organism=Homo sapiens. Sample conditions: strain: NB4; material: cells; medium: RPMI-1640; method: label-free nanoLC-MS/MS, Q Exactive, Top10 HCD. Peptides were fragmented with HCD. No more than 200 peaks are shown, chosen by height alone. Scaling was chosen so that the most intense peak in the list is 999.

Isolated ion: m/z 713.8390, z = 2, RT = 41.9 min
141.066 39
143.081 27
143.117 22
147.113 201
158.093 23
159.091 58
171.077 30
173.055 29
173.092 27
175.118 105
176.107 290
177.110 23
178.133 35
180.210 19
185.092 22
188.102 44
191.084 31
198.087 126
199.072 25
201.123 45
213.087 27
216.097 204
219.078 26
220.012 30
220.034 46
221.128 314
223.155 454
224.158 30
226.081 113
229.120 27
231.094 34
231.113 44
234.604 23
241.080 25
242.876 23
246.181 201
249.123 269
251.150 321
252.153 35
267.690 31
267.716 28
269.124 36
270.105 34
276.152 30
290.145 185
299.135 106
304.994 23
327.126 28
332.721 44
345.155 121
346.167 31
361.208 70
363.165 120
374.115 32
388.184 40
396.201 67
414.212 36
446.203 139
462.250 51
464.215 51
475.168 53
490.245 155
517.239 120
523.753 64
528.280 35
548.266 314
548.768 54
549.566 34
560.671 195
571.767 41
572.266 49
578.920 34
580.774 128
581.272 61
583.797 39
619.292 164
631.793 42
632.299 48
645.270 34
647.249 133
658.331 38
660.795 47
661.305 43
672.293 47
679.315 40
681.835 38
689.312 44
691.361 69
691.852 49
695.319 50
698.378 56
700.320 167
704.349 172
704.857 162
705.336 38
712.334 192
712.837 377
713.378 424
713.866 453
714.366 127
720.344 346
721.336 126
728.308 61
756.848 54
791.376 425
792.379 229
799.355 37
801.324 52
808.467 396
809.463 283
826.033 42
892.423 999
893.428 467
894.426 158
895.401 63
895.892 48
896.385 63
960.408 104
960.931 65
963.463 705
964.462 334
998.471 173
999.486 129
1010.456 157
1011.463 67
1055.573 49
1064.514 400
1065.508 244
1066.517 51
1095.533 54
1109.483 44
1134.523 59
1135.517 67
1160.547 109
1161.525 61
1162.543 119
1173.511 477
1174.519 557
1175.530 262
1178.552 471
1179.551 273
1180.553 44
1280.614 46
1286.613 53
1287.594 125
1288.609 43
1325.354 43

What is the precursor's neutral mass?
1425.663 Da, which is the difference m/z − 1.00728 multiplied by 2.

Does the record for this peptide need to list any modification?
No, there is none to report.

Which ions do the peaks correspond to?
m/z 147.113: y1 +K
m/z 246.181: y2 +V
m/z 361.208: y3 +D
m/z 490.245: y4 +E
m/z 619.292: y5 +E
m/z 720.344: y6 +T
m/z 791.376: y7 +A
m/z 892.423: y8 +T
m/z 963.463: y9 +A
m/z 1064.514: y10 +T
m/z 1178.552: y11 +N
m/z 249.123: b2 +FT
m/z 363.165: b3 +N
m/z 464.215: b4 +T
m/z 523.753: y10-H2O++
m/z 1160.547: y11-H2O
m/z 1161.525: y11-NH3
m/z 580.774: y11-H2O++
m/z 631.793: y12-NH3++
m/z 231.113: b2-H2O
m/z 345.155: b3-H2O
m/z 446.203: b4-H2O
m/z 517.239: b5-H2O
m/z 221.128: a2
m/z 173.092: internal TA
m/z 188.102: internal TN-CO
m/z 198.087: internal TN-H2O
m/z 216.097: internal TN
m/z 388.184: internal TNTA
m/z 475.168: internal TEED
m/z 581.272: y11-H2O++ iso1
m/z 632.299: y12-NH3++ iso1
m/z 792.379: y7 iso1
m/z 893.428: y8 iso1
m/z 894.426: y8 iso2
m/z 964.462: y9 iso1
m/z 1065.508: y10 iso1
m/z 1066.517: y10 iso2
m/z 1179.551: y11 iso1
m/z 1180.553: y11 iso2

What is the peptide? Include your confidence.
FTNTATATEEDVK
Confidence: 99%

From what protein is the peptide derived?
Sterile alpha motif domain-containing protein 9 (SAMD9, Q5K651), residues 200 to 212.

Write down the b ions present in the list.
b2, b3 and b4.

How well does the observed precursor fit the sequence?
theoretical_mz=713.8385; error=+0.8 ppm.